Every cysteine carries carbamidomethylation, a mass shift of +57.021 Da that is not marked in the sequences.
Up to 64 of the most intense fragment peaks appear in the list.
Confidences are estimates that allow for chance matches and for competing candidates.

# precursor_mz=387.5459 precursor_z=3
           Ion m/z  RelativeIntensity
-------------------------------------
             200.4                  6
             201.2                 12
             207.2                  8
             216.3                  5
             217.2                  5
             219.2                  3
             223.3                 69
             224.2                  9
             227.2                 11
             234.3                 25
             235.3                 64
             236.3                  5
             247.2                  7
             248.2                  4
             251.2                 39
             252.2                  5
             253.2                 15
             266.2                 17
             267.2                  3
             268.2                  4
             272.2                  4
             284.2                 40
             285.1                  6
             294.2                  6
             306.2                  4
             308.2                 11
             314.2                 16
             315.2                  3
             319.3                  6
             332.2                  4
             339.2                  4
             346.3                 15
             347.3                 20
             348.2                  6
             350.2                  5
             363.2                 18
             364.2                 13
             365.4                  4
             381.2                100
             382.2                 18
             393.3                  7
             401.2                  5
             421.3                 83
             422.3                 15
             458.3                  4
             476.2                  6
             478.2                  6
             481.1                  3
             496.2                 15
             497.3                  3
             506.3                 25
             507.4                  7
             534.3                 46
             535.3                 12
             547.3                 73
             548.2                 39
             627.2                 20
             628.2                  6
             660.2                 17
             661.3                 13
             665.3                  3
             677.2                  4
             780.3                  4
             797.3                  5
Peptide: HIIGLMDPHK
Confidence: 0.99
Modified residues: none; Molecular formula: C52H85N15O13S; Calculated mass: 1159.6172 Da; Mass error: -1.1 ppm; Matched intensity: 52%; Bond coverage: 6 of 9; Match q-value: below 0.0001; From protein: ABC-type transporter ATP-binding protein EcsA (ecsA, P55339); Location: 48-57; Organism: Bacillus subtilis; Neutral mass: 1159.616 Da; Order taken from the database: H1-I2, I3-G4, H9-K10
Assigned peaks:
381.2: y3+
421.3: b4+
223.3: a2+
534.3: b5+
284.2: y2+
251.2: b2+
627.2: y5+
382.2: y3+ isotope
363.2: y3-H2O+
266.2: y2-H2O+
314.2: y5++
496.2: y4+
422.3: b4+ isotope
346.3: b3-H2O+
535.3: b5+ isotope
478.2: y4-H2O+
628.2: y5+ isotope
497.3: y4+ isotope

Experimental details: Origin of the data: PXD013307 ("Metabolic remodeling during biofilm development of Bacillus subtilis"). The biological material was derived from Bacillus subtilis subsp. subtilis NCIB 3610 = ATCC 6051 = DSM 10. Sample details: strain: NCIB 3610; material: pellicle biofilm cells; time: 28 h. Digestion of the proteins employed trypsin. How were the ions fragmented? By HCD. The fragment scans are low resolution (about ±0.5 m/z).